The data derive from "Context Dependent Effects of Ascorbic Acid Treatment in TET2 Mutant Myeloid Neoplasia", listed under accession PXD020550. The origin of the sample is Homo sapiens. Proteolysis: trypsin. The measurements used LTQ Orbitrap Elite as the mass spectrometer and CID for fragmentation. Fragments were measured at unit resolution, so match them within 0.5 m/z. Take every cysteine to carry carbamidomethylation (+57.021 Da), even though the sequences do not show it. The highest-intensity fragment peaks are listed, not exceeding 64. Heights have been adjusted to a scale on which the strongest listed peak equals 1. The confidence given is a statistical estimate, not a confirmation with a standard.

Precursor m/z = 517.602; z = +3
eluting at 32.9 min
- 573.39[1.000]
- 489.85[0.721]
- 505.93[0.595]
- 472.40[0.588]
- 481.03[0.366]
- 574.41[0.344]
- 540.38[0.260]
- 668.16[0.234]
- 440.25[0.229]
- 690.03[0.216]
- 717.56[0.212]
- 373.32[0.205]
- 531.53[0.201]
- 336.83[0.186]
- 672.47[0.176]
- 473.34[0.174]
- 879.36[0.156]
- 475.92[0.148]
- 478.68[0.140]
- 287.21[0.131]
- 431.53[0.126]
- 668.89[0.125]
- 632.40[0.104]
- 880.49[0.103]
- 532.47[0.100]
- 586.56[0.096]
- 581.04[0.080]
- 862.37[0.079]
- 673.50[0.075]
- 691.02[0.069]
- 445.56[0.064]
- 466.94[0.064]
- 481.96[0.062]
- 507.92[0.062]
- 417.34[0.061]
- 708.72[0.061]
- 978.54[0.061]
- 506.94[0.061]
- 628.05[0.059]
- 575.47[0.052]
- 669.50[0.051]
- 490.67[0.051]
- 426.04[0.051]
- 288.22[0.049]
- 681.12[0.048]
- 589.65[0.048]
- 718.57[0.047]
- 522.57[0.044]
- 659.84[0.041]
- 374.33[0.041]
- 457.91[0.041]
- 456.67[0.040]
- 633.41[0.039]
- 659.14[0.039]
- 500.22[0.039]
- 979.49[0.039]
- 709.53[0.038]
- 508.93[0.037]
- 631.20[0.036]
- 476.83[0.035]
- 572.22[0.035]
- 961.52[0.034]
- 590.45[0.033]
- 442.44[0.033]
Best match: QNHPESGEVTVRVV
P(correct): 0.99
Runners-up: none
Formula: C65H107N21O23
Monoisotopic mass: 1549.7849 Da
Bond coverage: 7 of 13
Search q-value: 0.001
Protein match: Histone acetyltransferase p300 (EP300, Q09472)
Specificity: one end was not made by the enzyme
Residues whose order the peaks leave open: Q1-H3, P4-E8
Assigned peaks: 373.32 y_3, 472.40 y_4, 573.39 y_5, 287.21 y_5^2, 672.47 y_6, 336.83 y_6^2, 586.56 y_11^2, 879.36 b_8, 440.25 b_8^2, 978.54 b_9, 489.85 b_9^2, 540.38 b_10^2, 668.16 b_12^2, 717.56 b_13^2, 478.68 b_13^3, 862.37 b_8-17, 481.03 b_9-18^2, 581.04 b_11-18^2, 374.33 y_3 isotope, 574.41 y_5 isotope, 673.50 y_6 isotope, 880.49 b_8 isotope, 979.49 b_9 isotope